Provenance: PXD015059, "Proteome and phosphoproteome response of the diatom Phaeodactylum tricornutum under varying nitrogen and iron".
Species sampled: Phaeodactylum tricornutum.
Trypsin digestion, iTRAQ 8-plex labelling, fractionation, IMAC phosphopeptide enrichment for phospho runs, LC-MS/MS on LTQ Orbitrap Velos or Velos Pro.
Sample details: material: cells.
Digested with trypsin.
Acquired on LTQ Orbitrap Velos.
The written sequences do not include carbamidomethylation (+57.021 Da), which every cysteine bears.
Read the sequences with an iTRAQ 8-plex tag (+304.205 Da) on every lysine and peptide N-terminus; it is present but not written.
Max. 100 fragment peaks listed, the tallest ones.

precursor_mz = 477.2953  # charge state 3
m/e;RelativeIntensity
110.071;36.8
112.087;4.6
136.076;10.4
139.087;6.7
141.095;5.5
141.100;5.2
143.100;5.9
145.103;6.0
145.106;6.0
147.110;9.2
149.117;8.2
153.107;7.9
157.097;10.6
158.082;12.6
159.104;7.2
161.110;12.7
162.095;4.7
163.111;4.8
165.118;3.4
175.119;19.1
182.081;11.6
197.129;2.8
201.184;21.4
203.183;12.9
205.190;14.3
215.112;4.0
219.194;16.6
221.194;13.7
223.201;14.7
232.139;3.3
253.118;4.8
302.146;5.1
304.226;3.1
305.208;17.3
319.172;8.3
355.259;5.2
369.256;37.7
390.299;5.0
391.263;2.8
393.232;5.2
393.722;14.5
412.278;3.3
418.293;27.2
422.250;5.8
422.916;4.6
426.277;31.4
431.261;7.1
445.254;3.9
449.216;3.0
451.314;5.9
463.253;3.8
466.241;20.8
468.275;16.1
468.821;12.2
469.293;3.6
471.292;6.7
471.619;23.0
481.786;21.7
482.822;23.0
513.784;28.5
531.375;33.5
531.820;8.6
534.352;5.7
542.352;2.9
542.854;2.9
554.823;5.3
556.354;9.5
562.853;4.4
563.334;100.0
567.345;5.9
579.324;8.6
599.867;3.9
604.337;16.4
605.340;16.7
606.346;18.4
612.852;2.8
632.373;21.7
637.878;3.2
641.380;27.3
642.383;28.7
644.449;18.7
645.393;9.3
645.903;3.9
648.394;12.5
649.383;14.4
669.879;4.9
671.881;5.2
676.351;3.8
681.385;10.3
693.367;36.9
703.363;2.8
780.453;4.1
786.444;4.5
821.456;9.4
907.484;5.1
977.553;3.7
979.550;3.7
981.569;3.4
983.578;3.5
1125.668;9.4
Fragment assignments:
369.256,b1(2+)
693.367,y6
426.277,b2(2+)
471.619,precursor-17(3+)
482.822,b3(2+)
466.241,y4
175.119,y1
556.354,b4(2+)
579.324,y5
319.172,y3
471.292,precursor-18(3+)
302.146,y3-17
112.087,immonium R-17
215.112,y2-17
599.867,b5(2+)
676.351,y6-17
232.139,y2
449.216,y4-17
Peptide: KNIFSGR
ID confidence: confident
Chemical formula: C50[13C]14H108N18[15N]2O16; Precursor error: -1.5 ppm; Explained intensity: 22%; Bonds covered: 6 of 6; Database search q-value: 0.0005; From protein: Aconitate hydratase B (PHATRDRAFT_26290, B7FUR4); Order taken from the database: none